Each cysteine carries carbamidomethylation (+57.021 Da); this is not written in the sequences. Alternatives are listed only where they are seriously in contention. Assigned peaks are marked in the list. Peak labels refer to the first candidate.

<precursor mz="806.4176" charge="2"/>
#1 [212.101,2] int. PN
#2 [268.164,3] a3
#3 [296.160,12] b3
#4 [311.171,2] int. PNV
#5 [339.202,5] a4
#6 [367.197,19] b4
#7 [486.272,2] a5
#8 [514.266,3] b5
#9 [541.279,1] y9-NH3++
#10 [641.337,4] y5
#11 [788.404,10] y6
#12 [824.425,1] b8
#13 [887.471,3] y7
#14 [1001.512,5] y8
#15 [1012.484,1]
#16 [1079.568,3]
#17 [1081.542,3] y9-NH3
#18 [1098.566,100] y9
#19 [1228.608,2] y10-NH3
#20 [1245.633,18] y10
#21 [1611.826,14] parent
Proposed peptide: (-17.03)-QLAAFPNVFTHVER [0.99]
Mods: cyclisation to pyroglutamate on the N-terminus
Theoretical neutral mass: 1610.8205 Da
Error: +0.1 ppm
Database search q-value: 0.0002
Protein match: Protein held out wings (how, O01367)
Position in protein: 88-101
Taxon: Drosophila melanogaster
Precursor neutral mass: 1610.821 Da
Order not shown by the fragments: Q1-A3, T10-R14

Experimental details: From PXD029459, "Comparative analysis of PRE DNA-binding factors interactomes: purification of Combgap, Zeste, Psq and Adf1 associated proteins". This sample is of Drosophila melanogaster origin. Recorded for this sample: strain: S2 cells; material: nuclear extract; extract: immunoprecipitation eluate. The digesting enzyme was trypsin. Acquisition instrument: Orbitrap Fusion Lumos.